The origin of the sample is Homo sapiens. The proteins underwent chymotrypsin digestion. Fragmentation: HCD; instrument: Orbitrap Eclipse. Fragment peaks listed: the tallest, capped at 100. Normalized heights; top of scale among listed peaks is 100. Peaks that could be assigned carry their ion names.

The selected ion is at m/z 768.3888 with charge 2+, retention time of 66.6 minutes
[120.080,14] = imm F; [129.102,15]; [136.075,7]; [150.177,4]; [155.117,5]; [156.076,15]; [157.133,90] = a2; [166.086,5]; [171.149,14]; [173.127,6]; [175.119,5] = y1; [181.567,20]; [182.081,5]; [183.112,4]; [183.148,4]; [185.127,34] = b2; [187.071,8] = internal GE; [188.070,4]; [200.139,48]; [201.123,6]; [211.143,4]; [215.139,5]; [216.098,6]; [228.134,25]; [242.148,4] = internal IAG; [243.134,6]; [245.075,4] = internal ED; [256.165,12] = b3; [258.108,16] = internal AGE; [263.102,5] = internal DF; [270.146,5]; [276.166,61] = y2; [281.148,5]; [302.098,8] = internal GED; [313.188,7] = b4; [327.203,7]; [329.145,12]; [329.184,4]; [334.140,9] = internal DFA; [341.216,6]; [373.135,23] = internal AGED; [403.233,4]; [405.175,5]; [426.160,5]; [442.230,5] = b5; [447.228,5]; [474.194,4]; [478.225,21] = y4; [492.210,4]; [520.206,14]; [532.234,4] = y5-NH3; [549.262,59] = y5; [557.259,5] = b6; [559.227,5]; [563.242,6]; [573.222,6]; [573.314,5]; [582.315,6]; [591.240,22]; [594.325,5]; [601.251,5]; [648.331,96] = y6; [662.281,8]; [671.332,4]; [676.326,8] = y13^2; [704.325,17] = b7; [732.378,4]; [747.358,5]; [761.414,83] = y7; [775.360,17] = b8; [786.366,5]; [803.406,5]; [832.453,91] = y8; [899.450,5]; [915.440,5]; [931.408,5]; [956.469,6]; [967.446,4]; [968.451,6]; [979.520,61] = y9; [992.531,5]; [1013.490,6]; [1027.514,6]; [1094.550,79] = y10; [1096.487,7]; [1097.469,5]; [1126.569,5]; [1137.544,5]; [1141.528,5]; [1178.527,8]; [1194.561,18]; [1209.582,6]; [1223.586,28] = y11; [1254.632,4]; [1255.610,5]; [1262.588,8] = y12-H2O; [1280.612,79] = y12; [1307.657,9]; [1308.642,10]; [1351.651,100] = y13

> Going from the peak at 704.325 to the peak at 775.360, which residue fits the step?
Observed difference: 71.035. Matching residue: alanine (A). Residue mass: 71.037.

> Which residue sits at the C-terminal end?
Residue: arginine (R).

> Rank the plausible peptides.
AIAGEDFAIVASDTR, 99%

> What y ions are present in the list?
y1, y2, y4, y5, y6, y7, y8, y9, y10, y11, y12 and y13.

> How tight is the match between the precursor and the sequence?
A theoretical m/z of 768.3886 puts the error at +0.2 ppm.

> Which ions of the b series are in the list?
b2, b3, b4, b5, b6, b7 and b8.